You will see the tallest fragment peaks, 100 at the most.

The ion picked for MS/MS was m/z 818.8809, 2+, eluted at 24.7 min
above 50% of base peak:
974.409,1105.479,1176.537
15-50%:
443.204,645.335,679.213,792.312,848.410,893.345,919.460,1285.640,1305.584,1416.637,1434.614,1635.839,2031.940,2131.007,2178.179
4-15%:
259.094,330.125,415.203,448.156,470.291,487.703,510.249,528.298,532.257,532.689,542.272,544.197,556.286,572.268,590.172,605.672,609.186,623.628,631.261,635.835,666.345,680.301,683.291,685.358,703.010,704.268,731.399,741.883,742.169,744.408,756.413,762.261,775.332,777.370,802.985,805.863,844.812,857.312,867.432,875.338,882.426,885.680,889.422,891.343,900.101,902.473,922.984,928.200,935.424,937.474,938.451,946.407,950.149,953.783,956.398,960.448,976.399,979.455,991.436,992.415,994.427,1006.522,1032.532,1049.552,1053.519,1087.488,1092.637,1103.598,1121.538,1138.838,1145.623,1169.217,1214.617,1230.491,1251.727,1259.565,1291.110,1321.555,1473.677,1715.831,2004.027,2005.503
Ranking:
- SEM[Oxidation]EDALTVIAEELA, 0.99
Precursor error: -4.7 ppm | Share of listed intensity explained: 36% | Protein: Neurofilament medium polypeptide (Nefm, P12839) | Protein's organism: Rattus norvegicus | Observed mass: 1635.747 Da
Peak identities: 330.125: internal AEE | 443.204: y4-H2O | 532.257: y5 | 590.172: b5-H2O | 645.335: y6 | 679.213: b6 | 744.408: y7 | 792.312: b7 | 875.338: b8-H2O | 893.345: b8 | 974.409: b9-H2O | 992.415: b9 | 1087.488: b10-H2O | 1105.479: b10 | 1176.537: b11 | 1305.584: b12 | 1434.614: b13

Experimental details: Sample species: Rattus norvegicus. Released neuropeptides captured on C18 microbeads placed on striatal slices, eluted and analysed by nanoLC-nanoESI-TIMS-MS/MS on a Bruker timsTOF Pro 2. Sample conditions: material: striatal slice releasate; extract: C18 microbead capture. Digestion: none; peptides measured without protease treatment. MS used: timsTOF Pro 2.